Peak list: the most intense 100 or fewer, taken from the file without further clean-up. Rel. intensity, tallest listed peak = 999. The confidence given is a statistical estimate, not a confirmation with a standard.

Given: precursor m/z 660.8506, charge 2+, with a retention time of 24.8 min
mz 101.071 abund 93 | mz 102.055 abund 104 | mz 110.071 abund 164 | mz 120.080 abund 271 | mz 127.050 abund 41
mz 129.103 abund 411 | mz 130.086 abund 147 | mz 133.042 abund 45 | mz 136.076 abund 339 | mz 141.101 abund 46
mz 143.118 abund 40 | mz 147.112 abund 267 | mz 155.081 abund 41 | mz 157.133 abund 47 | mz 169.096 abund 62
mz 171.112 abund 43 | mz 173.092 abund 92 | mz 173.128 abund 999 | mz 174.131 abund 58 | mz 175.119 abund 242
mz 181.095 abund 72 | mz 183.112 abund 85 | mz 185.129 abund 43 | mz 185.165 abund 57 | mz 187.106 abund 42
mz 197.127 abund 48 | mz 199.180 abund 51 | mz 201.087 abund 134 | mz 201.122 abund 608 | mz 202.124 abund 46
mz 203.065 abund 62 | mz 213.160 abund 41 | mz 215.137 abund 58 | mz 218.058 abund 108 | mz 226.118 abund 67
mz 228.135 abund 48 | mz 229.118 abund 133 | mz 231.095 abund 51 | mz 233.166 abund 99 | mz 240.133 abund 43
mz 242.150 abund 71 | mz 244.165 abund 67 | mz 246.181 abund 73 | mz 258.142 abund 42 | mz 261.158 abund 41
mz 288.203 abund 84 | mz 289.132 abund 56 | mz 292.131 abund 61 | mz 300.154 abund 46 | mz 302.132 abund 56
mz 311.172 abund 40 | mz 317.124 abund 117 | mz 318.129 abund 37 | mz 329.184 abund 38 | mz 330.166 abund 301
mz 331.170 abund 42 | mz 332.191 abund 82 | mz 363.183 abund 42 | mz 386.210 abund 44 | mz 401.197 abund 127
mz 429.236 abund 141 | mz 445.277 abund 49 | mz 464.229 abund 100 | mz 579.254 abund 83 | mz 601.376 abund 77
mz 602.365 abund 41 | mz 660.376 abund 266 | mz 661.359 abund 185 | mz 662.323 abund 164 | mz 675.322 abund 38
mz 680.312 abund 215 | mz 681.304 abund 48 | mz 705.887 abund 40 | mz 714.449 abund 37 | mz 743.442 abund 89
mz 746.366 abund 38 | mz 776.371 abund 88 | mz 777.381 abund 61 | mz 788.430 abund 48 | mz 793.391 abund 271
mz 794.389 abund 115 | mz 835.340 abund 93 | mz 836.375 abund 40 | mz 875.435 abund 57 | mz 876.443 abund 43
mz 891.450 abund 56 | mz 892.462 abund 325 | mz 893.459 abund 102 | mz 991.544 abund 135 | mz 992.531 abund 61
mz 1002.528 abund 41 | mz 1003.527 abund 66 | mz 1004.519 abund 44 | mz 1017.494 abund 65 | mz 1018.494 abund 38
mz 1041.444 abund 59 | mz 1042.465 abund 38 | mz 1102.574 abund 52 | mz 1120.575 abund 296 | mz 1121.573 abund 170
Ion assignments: {"147.11": "y1 +K", "363.18": "y3 +SE", "464.23": "y4 +T", "579.25": "y5 +D", "680.31": "y6 +T", "793.39": "y7 +L", "892.46": "y8 +V", "991.54": "y9 +V", "1120.58": "y10 +E", "201.12": "b2 +TV", "330.17": "b3 +E", "429.24": "b4 +V", "129.10": "y1-H2O", "130.09": "y1-NH3", "258.14": "y2-H2O", "776.37": "y7-NH3", "875.44": "y8-NH3", "1102.57": "y10-H2O", "183.11": "b2-H2O", "173.13": "a2", "185.17": "VL-CO internal", "197.13": "LT-H2O internal", "213.16": "VL internal", "215.14": "LT internal", "229.12": "VE internal", "318.13": "TDT internal", "102.06": "imm E", "174.13": "a2 isotope", "202.12": "b2 isotope", "331.17": "b3 isotope", "777.38": "y7-NH3 isotope", "794.39": "y7 isotope", "876.44": "y8-NH3 isotope", "893.46": "y8 isotope", "1121.57": "y10 isotope"}
Proposed peptide: TVEVVLTDTSEK, probability 0.99
Theoretical neutral mass: 1319.6820 Da
Precursor mass error: +3.5 ppm
Stretches of unproven order: T1-V2, S10-E11

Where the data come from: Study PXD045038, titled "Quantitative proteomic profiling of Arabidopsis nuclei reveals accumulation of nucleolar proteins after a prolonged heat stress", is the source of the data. Organism(s): Arabidopsis thaliana. The sample: strain: Col-0; material: seedling nuclei; time: 15-day-old seedlings; medium: MS medium with 1% sucrose; extract: nuclear protein extract. Peptides were produced with trypsin as the protease. The peptides were measured on Q Exactive Plus.